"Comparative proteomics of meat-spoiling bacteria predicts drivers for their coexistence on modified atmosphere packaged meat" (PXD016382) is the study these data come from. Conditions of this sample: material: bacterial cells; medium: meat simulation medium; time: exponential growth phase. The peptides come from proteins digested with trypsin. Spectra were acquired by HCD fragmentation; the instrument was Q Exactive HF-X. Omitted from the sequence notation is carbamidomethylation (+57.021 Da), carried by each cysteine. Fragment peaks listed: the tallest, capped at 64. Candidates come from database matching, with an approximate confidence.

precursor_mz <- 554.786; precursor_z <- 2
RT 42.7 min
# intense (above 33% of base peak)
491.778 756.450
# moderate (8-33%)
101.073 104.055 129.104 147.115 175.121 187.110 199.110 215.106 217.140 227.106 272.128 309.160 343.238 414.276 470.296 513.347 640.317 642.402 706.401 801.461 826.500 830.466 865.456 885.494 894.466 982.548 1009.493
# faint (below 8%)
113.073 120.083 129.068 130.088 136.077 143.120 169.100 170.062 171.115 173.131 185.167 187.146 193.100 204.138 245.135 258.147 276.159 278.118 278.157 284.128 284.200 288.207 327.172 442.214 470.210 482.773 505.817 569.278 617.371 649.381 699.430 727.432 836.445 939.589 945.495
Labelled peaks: y1 +R (175.121), y2 +L (288.207), y5 +TM[+15.9949]I (649.381), y6 +G (706.401), y8 +GM (894.466), y9 +D (1009.493), b2 +VD (215.106), b3 +G (272.128), y6-CH4SO (642.402), y8-CH4SO (830.466), y9-CH4SO (945.495), a2 (187.110), immonium M (104.055)
Assignment: VDGMGTM[+15.9949]ILR
Match confidence: 0.90
Could also be: nothing close
Molecular formula: C45H81N13O15S2; Matched intensity: 20%; Bond coverage: 7 of 9; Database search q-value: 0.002; Neutral mass: 1107.557 Da; Residues whose order the peaks leave open: T6-I8